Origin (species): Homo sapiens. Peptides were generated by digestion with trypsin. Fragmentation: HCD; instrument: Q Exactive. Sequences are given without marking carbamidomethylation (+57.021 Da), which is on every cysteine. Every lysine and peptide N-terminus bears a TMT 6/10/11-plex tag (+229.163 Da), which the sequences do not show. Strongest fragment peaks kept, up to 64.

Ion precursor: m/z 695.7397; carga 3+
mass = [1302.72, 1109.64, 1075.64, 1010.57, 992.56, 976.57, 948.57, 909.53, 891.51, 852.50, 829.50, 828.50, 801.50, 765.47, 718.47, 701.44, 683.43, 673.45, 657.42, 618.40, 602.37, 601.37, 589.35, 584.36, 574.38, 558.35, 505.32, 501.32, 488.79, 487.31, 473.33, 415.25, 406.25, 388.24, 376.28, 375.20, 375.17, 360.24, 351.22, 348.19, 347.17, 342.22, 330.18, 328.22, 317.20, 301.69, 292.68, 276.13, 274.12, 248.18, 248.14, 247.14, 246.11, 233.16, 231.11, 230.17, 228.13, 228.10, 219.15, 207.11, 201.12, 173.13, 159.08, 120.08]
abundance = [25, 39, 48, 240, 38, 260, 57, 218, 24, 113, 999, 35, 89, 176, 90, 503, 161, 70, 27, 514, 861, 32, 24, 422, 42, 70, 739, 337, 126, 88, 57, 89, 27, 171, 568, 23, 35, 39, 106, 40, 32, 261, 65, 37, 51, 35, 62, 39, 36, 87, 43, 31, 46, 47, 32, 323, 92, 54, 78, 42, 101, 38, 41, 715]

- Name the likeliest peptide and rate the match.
  SALTVQFVTGSFIEK
Confidence: almost certain

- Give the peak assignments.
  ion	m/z
b6	829.50
b4	602.37
y2	505.32
F immonium	120.08
y1	376.28
y3	618.40
b5	701.44
b4-18	584.36
b3	501.32
whole tag	230.17
b7	976.57
y7	1010.57
y6	909.53
y4	765.47
b2	388.24
b5-18	683.43
y5	852.50
internal TV	201.12
internal VQ	228.13
a6	801.50
y2-18	487.31
internal FV-28	219.15
a5	673.45
internal FVT-18	330.18
a7	948.57
a3	473.33
internal TGS-18	228.10
b1	317.20
b8	1075.64
internal TGS	246.11
internal QF-28	248.14
a4	574.38
internal TG	159.08
internal FVT	348.19
internal QF	276.13
a2	360.24
y8	1109.64
internal TV-28	173.13
y7-18	992.56
internal FV	247.14
b11-18	1302.72
y6-18	891.51
internal VQF	375.20

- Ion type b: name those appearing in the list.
  b1, b2, b3, b4, b5, b6, b7 and b8.

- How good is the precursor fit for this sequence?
  +2.4 ppm, based on a calculated m/z of 695.7381.